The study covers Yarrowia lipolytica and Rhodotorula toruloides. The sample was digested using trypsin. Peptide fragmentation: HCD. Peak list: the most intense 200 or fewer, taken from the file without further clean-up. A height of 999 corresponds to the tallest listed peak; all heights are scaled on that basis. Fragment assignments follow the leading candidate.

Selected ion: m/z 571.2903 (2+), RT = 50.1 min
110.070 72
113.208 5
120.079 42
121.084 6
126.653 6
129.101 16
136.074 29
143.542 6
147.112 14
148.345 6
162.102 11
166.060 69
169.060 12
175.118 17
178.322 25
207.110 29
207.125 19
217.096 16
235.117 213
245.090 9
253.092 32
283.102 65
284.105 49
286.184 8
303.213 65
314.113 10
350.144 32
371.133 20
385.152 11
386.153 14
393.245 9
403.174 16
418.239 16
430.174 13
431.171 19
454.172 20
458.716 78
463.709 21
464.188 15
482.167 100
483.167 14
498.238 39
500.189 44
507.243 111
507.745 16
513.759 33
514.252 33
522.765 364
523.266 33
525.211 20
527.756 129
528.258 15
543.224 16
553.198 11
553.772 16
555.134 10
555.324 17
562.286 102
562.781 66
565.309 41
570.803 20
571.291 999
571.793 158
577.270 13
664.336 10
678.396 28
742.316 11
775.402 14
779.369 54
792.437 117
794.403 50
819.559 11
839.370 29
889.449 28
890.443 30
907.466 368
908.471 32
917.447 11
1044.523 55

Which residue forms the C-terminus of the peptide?
K, lysine.

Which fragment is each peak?
571.291  parent++
907.466  y7
522.765  y8++
235.117  b2
571.793  parent++ iso1
792.437  y6
562.286  parent-H2O++
110.070  imm. H
303.213  y2
1044.523  y8
120.079  imm. F
565.309  y4
498.238  b8++
523.266  y8++ iso1
513.759  y8-H2O++
514.252  y8-NH3++
253.092  int HD
908.471  y7 iso1
350.144  b3
890.443  y7-NH3
839.370  b7
889.449  y7-H2O
678.396  y5
207.125  a2
418.239  y3
129.101  y1-H2O
464.188  b4
147.112  y1
775.402  y6-NH3
577.270  b5
286.184  y2-NH3
121.084  imm. F iso1

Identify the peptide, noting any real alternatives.
PHDNLFDRK
Certainty: almost certain

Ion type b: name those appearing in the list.
b2, b3, b4, b5, b7 and b8.